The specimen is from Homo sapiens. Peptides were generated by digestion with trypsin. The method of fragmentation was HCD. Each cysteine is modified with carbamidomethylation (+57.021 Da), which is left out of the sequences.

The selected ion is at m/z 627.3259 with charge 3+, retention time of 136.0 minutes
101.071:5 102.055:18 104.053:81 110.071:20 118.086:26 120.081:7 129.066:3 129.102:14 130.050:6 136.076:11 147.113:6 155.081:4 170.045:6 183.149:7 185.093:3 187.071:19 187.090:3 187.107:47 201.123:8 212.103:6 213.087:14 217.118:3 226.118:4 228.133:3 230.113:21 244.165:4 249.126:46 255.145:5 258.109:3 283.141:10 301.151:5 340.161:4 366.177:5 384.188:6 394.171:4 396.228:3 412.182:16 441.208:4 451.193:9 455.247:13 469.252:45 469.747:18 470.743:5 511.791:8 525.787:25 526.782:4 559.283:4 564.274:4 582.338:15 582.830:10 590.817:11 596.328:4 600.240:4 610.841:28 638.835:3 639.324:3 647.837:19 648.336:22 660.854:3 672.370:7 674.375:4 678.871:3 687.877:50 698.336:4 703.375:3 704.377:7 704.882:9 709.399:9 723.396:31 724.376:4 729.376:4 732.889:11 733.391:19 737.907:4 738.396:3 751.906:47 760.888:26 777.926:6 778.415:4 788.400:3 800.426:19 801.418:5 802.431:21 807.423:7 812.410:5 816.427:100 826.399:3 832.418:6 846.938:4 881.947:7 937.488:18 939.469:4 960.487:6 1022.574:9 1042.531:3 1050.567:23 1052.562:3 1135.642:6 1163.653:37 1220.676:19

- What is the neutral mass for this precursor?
  M = (m/z − 1.00728) × 3 = 1878.956 Da.

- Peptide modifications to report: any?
  No reportable modification.

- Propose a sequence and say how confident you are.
  STDRVLGAHILGPGAGEMV
Estimated confidence: firm, 99%
Could also be: none close

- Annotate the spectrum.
  internal GA-CO = 101.071, imm. E = 102.055, imm. M = 104.053, imm. H = 110.071, y1 = 118.086, internal GA = 129.066, internal GP = 155.081, internal GE = 187.071, internal GPG = 212.103, internal PGA = 226.118, y2 = 249.126, internal AGE = 258.109, internal GPGA = 283.141, internal PGAGE = 412.182, b10 2+ = 525.787, b5 = 559.283, b12 2+ = 610.841, b6 = 672.370, b14-H2O 2+ = 678.871, b14 2+ = 687.877, b15 2+ = 723.396, b16 2+ = 751.906, b8 = 800.426, b17-H2O 2+ = 807.423, b17 2+ = 816.427, b18 2+ = 881.947, b9 = 937.488, a10 = 1022.574, b10 = 1050.567, b11 = 1163.653, b12 = 1220.676